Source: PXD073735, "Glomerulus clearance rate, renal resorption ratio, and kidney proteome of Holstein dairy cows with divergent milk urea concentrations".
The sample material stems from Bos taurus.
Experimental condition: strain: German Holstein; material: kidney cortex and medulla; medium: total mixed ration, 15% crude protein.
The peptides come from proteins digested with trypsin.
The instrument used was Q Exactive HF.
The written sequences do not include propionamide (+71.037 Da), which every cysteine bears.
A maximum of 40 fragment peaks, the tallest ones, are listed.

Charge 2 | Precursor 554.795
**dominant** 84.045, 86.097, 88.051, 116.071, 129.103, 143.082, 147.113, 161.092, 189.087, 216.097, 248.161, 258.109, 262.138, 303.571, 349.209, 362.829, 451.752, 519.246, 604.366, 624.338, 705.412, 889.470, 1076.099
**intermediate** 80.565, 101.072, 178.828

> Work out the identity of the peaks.
y1 +K 147.113; y2 +T 248.161; y3 +T 349.209; y6 +AAI 604.366; y7 +T 705.412; b2 +ST 189.087; y1-H2O 129.103; y9-H2O²⁺ 451.752; b3-H2O 258.109; a2 161.092; internal AA 143.082; internal SQ 216.097; Imm-Q-NH3 84.045; Imm-L/I 86.097; Imm-Q 101.072

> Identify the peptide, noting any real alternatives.
1. STSQTAAITTK (confidence 99%)